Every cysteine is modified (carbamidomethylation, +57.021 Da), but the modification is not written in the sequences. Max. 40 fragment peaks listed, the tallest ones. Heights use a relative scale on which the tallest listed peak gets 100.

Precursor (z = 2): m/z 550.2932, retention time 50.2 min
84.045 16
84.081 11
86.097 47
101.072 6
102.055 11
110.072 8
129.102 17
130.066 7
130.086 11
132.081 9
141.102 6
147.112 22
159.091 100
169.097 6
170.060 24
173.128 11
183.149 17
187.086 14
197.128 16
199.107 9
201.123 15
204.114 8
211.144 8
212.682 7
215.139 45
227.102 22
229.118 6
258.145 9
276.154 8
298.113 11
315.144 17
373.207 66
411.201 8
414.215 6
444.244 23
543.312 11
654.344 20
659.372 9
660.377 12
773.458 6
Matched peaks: 147.112 (y1 +K), 276.154 (y2 +E), 373.207 (y3 +P), 444.244 (y4 +A), 543.312 (y5 +V), 129.102 (y1-H2O), 130.086 (y1-NH3), 258.145 (y2-H2O), 654.344 (y6-NH3), 411.201 (b3-H2O), 102.055 (a1), 215.139 (a2), 141.102 (int(AP-CO)), 169.097 (int(AP)), 199.107 (int(PE-CO)), 227.102 (int(PE)), 315.144 (int(WQ)), 414.215 (int(WQV)), 84.045 (immonium E-H2O), 84.081 (immonium K-NH3), 86.097 (immonium L/I), 101.072 (immonium Q), 159.091 (immonium W)
Rank 1: ELWQVAPEK - confident, 99%
PTMs: none | Formula: C51H78N12O15 | Calculated monoisotopic mass: 1098.5710 Da | Error: +0.8 ppm | From protein: Electron transfer flavoprotein-ubiquinone oxidoreductase (HYPDE_37903, N0BAF6) | Position in protein: 225-233 | Order not shown by the fragments: E1-Q4

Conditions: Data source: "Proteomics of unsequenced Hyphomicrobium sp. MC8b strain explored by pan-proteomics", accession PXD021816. The sample was taken from Hyphomicrobium sp. MC8b. Experimental condition: strain: MC8b; material: cells; medium: mineral minimal medium; time: exponential phase; genome: PRJEB40967. The protease here was trypsin. These spectra were measured on Q Exactive HF.